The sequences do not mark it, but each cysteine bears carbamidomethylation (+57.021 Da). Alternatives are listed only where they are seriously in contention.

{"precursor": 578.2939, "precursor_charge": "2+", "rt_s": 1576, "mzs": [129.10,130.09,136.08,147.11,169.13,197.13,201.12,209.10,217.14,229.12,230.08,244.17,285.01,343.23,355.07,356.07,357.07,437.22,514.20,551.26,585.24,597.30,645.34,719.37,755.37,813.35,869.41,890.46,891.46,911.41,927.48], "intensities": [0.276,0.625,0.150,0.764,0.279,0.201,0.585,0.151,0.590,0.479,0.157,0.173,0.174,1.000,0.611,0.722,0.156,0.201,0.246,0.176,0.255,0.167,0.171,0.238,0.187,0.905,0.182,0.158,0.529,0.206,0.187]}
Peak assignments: 343.23 [y(3)]; 813.35 [b(7)]; 147.11 [y(1)]; 130.09 [y(1)-NH3]; 201.12 [a(2)]; 229.12 [b(2)]; 169.13 [internal-PV-CO]; 129.10 [y(1)-H2O]; 514.20 [internal-HNFD]; 719.37 [y(6)]; 197.13 [internal-PV]; 437.22 [b(4)]; 927.48 [y(8)]; 551.26 [b(5)]; 209.10 [internal-AH]
Peptide: VEAHNFDPVK (prob. 99%)
Modified residues: none | Molecular formula: C52H78N14O16 | Bonds covered: 5 of 9 | From protein: ATP-dependent helicase (BruAb1_1754, Q57BB2) | Protein positions: 299-308 | Protein's organism: Brucella abortus | Observed mass: 1154.573 Da | Order taken from the database: V1-E2, A3-H4, F6-D7, P8-V9

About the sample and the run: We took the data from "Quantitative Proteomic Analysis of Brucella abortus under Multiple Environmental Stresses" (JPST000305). Source species: Brucella abortus. Experimental condition: strain: 104-M; material: cells. The digesting enzyme was trypsin. Data were collected on Q Exactive.